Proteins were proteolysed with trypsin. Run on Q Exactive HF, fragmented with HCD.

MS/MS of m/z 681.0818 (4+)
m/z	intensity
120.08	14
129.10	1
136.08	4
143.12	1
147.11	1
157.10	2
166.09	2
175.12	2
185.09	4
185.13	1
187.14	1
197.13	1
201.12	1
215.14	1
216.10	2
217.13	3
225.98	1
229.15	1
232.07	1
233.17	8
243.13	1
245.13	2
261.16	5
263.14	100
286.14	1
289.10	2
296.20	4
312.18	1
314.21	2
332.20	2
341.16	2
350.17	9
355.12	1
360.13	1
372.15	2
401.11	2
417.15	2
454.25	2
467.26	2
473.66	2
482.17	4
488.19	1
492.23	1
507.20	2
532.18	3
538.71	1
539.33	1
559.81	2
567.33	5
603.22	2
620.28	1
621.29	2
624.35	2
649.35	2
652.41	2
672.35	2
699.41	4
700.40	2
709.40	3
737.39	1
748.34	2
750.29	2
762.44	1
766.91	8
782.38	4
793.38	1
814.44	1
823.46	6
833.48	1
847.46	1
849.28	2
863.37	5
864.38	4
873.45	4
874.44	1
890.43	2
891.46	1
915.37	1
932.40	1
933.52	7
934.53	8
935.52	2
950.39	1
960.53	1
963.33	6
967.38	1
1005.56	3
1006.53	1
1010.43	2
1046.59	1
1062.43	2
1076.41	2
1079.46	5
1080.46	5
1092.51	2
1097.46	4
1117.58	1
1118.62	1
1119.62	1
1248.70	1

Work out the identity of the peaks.
175.12 y1; 312.18 y2; 649.35 y5; 762.44 y6; 833.48 y7; 934.53 y8; 1005.56 y9; 624.35 y11++; 709.40 y13++; 766.91 y14++; 823.46 y15++; 849.28 b7; 963.33 b8; 482.17 b8++; 1076.41 b9; 538.71 b9++; 700.40 y13-H2O++; 814.44 y15-H2O++; 473.66 b8-NH3++; 136.08 immonium Y

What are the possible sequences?
M[Oxidation]HDYDGNNLLDGLELATAITHVHR
ID confidence: 99%

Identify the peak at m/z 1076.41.
m/z 1076.41 corresponds to b9, i.e. the first 9 residues (MHDYDGNNL), charge 1+.

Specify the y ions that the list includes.
y1, y2, y5, y6, y7, y8, y9, y11, y13, y14 and y15.

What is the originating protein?
Multiple coagulation factor deficiency 2, ER cargo receptor complex subunit (MCFD2, A0A2U9CFD7), residues 89 to 112 (other genes whose proteins hold it: 1).